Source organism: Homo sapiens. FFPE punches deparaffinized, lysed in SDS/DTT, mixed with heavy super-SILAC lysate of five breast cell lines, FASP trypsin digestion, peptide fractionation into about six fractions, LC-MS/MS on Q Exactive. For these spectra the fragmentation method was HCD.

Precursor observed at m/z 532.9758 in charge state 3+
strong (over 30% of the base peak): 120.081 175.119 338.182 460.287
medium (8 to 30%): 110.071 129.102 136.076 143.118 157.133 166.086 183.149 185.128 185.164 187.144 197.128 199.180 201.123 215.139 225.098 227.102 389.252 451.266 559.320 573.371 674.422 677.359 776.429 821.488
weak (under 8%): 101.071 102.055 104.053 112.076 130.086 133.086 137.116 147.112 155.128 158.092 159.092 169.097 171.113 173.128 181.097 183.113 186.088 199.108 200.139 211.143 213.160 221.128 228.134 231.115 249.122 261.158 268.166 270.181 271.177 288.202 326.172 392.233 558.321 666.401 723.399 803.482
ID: SHLLPEVFTLATLR (secure)
Mods: none | Formula: C74H121N19O20 | Calculated monoisotopic mass: 1595.9035 Da | Precursor error: +1.3 ppm | Intensity explained: 69% | Bonds covered: 11 of 13 | Source protein: Polyunsaturated fatty acid lipoxygenase ALOX15B (ALOX15B, O15296) | Protein's organism: Homo sapiens | Precursor neutral mass: 1595.906 Da
Assignments: immonium E (102.06), immonium H (110.07), immonium F (120.08), int. LA-CO (157.13), y1-NH3 (158.09), y1 (175.12), int. LP-CO (183.15), int. LA (185.13), int. TL-CO (187.14), int. TL-H2O (197.13), int. PE-CO (199.11), int. LP (211.14), int. TL (215.14), int. FT-CO (221.13), b2 (225.10), int. PE (227.10), int. FT (249.12), y2-NH3 (271.18), y2 (288.20), int. PEV (326.17), b3 (338.18), y3 (389.25), b4 (451.27), y4 (460.29), y5 (573.37), y6 (674.42), b6 (677.36), b7 (776.43), y7-H2O (803.48), y7 (821.49)